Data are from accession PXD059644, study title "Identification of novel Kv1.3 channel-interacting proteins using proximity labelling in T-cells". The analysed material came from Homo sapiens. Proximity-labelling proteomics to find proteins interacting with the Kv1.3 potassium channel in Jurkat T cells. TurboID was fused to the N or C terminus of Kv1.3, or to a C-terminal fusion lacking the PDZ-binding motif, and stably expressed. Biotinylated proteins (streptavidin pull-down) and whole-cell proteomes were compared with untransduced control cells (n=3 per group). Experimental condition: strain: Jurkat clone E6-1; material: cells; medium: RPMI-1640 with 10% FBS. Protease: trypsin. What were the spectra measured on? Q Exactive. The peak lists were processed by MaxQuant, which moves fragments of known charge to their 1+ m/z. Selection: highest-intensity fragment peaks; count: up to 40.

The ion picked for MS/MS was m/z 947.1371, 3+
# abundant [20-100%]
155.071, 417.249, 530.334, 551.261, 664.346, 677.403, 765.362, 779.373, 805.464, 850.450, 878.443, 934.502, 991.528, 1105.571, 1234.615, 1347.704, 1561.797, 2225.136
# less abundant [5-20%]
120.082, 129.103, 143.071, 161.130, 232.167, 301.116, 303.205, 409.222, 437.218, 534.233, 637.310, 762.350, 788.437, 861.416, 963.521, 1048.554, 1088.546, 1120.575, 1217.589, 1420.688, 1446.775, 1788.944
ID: none found
Measured neutral mass: 2838.389 Da